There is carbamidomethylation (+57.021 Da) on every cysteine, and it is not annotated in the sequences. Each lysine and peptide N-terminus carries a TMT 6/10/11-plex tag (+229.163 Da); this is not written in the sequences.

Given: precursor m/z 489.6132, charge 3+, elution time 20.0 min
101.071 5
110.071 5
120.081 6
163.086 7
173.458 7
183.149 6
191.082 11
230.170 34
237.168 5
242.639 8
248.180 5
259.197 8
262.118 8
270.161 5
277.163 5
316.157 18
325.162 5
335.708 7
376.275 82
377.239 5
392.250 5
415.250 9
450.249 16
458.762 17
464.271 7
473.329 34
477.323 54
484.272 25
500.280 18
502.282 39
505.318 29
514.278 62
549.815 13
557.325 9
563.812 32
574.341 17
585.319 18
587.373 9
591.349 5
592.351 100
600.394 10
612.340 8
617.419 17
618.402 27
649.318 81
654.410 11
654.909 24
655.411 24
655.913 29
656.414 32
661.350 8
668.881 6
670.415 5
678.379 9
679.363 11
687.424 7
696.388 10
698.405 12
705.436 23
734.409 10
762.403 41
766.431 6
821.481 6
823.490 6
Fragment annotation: 230.170 cleaved tag, 376.275 y_1, 415.250 b_2, 477.323 y_2, 484.272 b_3-H2O, 502.282 b_3, 574.341 y_3-H2O, 585.319 b_4-CH4SO, 592.351 y_3, 649.318 b_4, 687.424 y_4-H2O, 698.405 b_5-CH4SO, 705.436 y_4, 734.409 a_5, 762.403 b_5
Putative peptide: ANSM(+15.99)LLDTK (firm, 99%)
Molecular formula: C57[13C]8H113N13[15N]2O20S; Matched intensity: 47%; Backbone bonds with an ion: 7 of 8; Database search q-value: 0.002; Precursor neutral mass: 1465.818 Da; Order taken from the database: A1-N2

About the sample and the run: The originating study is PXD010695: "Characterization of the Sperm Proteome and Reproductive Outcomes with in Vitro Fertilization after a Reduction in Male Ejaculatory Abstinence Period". Sample source (organism): Homo sapiens. Sample conditions: material: sperm from semen; clinical group: normal. Cleavage enzyme: trypsin. Instrument: Orbitrap Fusion, HCD.